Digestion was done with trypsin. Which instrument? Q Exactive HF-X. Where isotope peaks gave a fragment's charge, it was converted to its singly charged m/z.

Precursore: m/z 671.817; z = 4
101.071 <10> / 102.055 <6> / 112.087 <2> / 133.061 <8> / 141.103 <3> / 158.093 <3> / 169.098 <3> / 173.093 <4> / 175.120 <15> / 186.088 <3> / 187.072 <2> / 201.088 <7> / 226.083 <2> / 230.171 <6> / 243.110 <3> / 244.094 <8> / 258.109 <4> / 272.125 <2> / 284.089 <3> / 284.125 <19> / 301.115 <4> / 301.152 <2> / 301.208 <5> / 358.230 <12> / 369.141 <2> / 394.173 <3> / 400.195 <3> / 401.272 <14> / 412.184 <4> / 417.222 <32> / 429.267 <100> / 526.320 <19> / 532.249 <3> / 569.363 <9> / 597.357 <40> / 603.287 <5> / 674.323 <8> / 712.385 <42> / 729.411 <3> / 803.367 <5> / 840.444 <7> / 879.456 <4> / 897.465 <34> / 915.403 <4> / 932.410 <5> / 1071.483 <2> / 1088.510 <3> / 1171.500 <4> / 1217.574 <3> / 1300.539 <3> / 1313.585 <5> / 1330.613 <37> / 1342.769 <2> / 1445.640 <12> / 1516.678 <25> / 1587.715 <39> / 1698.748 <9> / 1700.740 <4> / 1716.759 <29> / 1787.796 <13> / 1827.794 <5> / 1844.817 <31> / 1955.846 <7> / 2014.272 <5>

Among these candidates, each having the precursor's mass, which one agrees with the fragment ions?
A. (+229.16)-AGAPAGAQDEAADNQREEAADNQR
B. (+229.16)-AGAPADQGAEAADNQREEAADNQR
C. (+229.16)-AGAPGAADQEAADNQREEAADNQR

Answer: B
Matches among the b and y ions: 18 for A, 23 for B and 19 for C.

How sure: secure, 99%
Ions assigned: 429.27: b3+, 712.39: b6+, 597.36: b5+, 1587.72: y14+, 1330.61: y11+, 897.47: b8+, 417.22: y3+, 1844.82: y17+, 1716.76: y15+, 1516.68: y13+, 526.32: b4+, 284.13: int. PAD, 175.12: y1+, 401.27: a3+, 1787.80: y16+, 1445.64: y12+, 358.23: b2+, 101.07: immonium Q, 1698.75: y15-H2O+, 569.36: a5+, 244.09: int. DQ, 674.32: y6+, 201.09: int. AE, 1955.85: y18-NH3+, 840.44: b7+, 230.17: intact tag, 102.06: immonium E, 1313.59: y11-NH3+, 603.29: y5+, 1827.79: y17-NH3+, 803.37: y7+, 932.41: y8+, 301.21: b1+, 301.12: int. DQG, 879.46: b8-H2O+, 173.09: int. AE-CO, 412.18: int. PADQ, 258.11: int. GAE, 186.09: int. QG, 532.25: y4+, 158.09: y1-NH3+, 169.10: int. AP, 141.10: int. AP-CO, 243.11: int. NQ, 400.20: y3-NH3+, 1088.51: y9+, 112.09: immonium R-NH3, 1071.48: y9-NH3+, 187.07: int. AD, 272.13: int. AEA